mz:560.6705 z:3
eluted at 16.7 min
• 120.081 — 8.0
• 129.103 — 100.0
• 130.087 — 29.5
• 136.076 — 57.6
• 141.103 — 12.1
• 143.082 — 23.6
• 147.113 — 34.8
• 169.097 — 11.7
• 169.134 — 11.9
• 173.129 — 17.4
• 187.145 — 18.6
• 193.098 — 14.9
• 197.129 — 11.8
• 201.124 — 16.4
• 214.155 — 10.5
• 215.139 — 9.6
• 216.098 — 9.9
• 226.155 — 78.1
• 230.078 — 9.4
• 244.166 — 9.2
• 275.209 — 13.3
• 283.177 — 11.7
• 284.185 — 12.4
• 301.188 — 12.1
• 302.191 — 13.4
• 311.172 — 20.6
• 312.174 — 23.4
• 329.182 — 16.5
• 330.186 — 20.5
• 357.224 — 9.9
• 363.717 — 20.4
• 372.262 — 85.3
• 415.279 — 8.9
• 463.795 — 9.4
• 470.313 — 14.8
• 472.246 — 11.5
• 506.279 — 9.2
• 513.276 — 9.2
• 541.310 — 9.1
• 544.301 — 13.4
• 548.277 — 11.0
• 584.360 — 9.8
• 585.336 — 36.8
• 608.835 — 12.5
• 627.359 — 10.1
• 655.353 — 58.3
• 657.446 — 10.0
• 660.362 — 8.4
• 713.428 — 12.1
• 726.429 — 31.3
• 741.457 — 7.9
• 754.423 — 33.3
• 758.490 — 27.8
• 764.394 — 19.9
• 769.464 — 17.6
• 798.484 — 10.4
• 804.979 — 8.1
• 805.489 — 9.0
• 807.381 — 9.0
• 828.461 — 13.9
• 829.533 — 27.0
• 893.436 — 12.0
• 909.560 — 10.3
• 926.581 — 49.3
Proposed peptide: AALERNVPATLRLQK [99%]
Mods: none
Chemical formula: C73H130N24O21
Backbone bonds with an ion: 9 of 14
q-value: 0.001
From protein: Urease subunit alpha (ureC, A0A0K2G9Q9)
Position in protein: 503-517
Organism: Nitrospira moscoviensis
Observed mass: 1678.990 Da
Matched peaks: 129.103 (y1-H2O), 130.087 (y1-NH3), 143.082 (b2), 147.113 (y1), 311.172 (internal NVP), 463.795 (y8^2), 513.276 (internal LERN), 541.310 (b5), 627.359 (a6), 655.353 (b6), 657.446 (y5), 726.429 (a7), 741.457 (y6-NH3), 754.423 (b7), 758.490 (y6), 769.464 (y13^2), 804.979 (y14^2), 829.533 (y7), 909.560 (y8-NH3), 926.581 (y8)

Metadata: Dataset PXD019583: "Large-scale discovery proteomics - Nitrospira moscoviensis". Taxon: Nitrospira moscoviensis. Experimental condition: strain: M-1; genome: NZ_CP011801.1; material: cells; medium: NOB mineral salts medium with nitrite; setting: membrane bioreactor, steady state; extract: membrane protein fraction (DDM solubilised). The proteins were cleaved with trypsin. Which instrument? Q Exactive.